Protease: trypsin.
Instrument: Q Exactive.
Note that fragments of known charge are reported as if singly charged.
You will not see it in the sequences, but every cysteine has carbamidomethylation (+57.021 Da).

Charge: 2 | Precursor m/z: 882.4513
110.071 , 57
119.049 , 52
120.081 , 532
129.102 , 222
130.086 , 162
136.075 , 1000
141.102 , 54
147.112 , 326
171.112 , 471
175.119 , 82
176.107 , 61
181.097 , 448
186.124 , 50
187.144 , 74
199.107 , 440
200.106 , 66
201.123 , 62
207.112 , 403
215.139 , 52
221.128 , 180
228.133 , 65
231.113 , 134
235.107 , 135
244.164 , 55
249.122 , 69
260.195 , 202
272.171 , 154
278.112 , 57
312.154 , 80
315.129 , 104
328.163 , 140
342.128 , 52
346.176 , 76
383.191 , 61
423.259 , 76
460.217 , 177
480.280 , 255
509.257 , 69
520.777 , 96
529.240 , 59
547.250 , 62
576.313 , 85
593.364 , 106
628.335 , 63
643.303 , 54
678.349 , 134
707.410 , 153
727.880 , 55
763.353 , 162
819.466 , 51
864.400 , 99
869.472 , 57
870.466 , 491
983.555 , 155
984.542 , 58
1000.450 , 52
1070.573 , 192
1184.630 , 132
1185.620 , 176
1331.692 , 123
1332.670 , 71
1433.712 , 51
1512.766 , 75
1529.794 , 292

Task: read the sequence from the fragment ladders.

The 2+ precursor ion, m/z 882.4513, has neutral mass 1762.888 Da.

The y ions, taken from the C-terminus, build up from water plus a proton (19.018):
y1 147.112: +128.094 = K
y2 260.195: +113.083 = L/I
y3 423.259: +163.064 = Y
y4 480.280: +57.021 = G
y5 593.364: +113.084 = L/I
y6 707.410: +114.046 = N
y7 870.466: +163.056 = Y
y8 983.555: +113.089 = L/I
y9 1070.573: +87.018 = S
y10 1184.630: +114.057 = N
y11 1331.692: +147.062 = F
y13 1529.794: +198.102 = perhaps P + T (order unknown)
Subtracting the last y ion from MH+: 234.10 = perhaps A + Y, or F + S, or H + P (order unknown)

The steps fix {234.10}{198.102}FNSLYNLGYLK, where a mass stands for residues that they leave open. Each L may be isoleucine.

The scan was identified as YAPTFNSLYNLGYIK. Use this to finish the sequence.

234.10 Da is YA, whose residues add up to 234.100.
198.102 Da is PT, whose residues add up to 198.100.
Peptide mass: 1762.893 Da (calculated).

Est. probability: 99%
Ions assigned: 120.081 F immonium | 129.102 y1-18 | 130.086 y1-17 | 136.075 Y immonium | 147.112 y1 | 171.112 int LG | 181.097 int PT-18 | 199.107 int PT | 201.123 int SL | 207.112 a2 | 221.128 int TF-28 | 228.133 int NL | 231.113 int TF-18 | 235.107 b2 | 249.122 int TF | 260.195 y2 | 278.112 int YN | 328.163 int PTF-18 | 346.176 int PTF | 423.259 y3 | 460.217 int PTFN | 480.280 y4 | 547.250 int PTFNS | 593.364 y5 | 707.410 y6 | 870.466 y7 | 983.555 y8 | 1070.573 y9 | 1184.630 y10 | 1331.692 y11 | 1512.766 y13-17 | 1529.794 y13